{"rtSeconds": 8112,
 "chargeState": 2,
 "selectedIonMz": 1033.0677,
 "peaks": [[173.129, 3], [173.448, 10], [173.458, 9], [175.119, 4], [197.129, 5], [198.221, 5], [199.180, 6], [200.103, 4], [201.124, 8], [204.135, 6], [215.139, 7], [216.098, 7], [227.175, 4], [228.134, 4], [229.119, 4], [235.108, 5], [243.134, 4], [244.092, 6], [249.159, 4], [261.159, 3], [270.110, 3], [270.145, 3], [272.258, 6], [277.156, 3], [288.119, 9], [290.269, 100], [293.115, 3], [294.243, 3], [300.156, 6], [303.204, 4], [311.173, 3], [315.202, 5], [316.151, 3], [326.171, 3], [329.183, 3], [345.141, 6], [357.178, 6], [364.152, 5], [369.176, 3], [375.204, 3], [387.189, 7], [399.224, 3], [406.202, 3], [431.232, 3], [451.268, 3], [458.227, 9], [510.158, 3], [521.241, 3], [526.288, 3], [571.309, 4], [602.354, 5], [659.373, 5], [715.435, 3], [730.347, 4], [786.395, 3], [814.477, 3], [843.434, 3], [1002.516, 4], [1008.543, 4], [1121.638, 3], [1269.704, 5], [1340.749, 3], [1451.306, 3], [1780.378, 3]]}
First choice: ITNEILNFIYEIGELVGK [0.90]
Molecular formula: C96H153N21O29 | Precursor mass error: +3.2 ppm | Protein's organism: Fusobacterium nucleatum | Measured neutral mass: 2064.121 Da | Residues whose order the peaks leave open: I1-T2, L6-E11, G13-L15, G17-K18
Labelled peaks:
* 197.129 = b2-H2O
* 204.135 = y2
* 215.139 = b2
* 303.204 = y3
* 311.173 = b3-H2O
* 329.183 = b3
* 458.227 = b4
* 571.309 = b5
* 602.354 = y6
* 715.435 = y7

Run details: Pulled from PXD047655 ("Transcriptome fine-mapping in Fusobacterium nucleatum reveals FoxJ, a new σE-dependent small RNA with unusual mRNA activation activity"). The sample originates from Fusobacterium nucleatum subsp. nucleatum ATCC 23726. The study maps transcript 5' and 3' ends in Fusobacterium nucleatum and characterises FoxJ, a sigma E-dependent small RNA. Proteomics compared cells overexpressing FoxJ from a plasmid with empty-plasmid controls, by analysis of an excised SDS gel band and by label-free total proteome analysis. Sample details: strain: ATCC 23726; material: cells; genome: NZ_CP028109.1. The digestion used trypsin. Spectra were acquired by HCD fragmentation; the instrument was Orbitrap Fusion.